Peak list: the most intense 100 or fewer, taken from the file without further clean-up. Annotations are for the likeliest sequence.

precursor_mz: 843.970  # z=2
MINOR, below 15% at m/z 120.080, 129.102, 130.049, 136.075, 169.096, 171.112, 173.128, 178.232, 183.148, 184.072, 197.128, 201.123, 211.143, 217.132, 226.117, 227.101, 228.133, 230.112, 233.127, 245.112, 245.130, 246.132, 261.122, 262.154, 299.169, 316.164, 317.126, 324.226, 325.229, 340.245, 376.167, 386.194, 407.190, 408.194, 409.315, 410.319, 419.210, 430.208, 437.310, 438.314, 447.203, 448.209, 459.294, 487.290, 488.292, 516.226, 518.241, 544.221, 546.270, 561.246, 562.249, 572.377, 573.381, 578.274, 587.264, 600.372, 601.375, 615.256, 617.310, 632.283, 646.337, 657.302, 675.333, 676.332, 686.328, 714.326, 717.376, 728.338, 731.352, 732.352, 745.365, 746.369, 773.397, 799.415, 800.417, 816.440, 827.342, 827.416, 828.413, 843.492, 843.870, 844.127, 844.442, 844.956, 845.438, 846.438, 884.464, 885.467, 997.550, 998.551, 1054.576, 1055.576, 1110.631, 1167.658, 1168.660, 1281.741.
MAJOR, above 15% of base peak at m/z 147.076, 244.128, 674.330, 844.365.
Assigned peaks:
mz,ion
120.080,imm(F)
130.049,y1-NH3
136.075,imm(Y)
147.076,y1
169.096,int. AP
171.112,b2
183.148,int. IP-CO
211.143,int. IP
217.132,int. PF-CO
226.117,y2-H2O
227.101,y2-NH3
228.133,int. NI
233.127,int. YP-CO
244.128,y2
245.130,int. PF
246.132,int. PF isotope
261.122,int. YP
299.169,int. ANI
316.164,int. APF
317.126,int. MAN
324.226,int. IPL
325.229,int. IPL isotope
376.167,int. PFM
407.190,y3
408.194,y3 isotope
430.208,int. MANI
437.310,int. IPLL
438.314,int. IPLL isotope
447.203,int. APFM
448.209,int. APFM isotope
487.290,int. LLYP
488.292,int. LLYP isotope
546.270,b5
561.246,int. PFMAN
562.249,int. PFMAN isotope
600.372,int. PLLLY
617.310,b6
674.330,int. PFMANI
675.333,int. PFMANI isotope
676.332,int. PFMANI 2nd isotope
714.326,b7-NH3
731.352,b7
732.352,b7 isotope
827.416,b8-NH3
828.413,b8-NH3 isotope
1054.576,b10
1055.576,b10 isotope
1167.658,b11
1168.660,b11 isotope
Top hit: VAPFMANIPLLLYPQ
Estimated probability: 0.99
Other candidates: nothing close
Mods: none | Formula: C82H127N17O19S | Bonds covered: 9 of 14 | Protein: Prosaposin (PSAP, P07602) | Organism: Homo sapiens | Residues whose order the peaks leave open: V1-A2, P3-M5, I8-L10

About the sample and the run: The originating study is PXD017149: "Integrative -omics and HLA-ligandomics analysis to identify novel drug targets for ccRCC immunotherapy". Source species: Homo sapiens. Conditions of this sample: material: tumor tissue; clinical group: clear cell renal cell carcinoma; extract: HLA class II peptides (Tü39 and L243 immunoprecipitation). No protease was used to prepare these peptides. Acquisition: HCD on LTQ Orbitrap.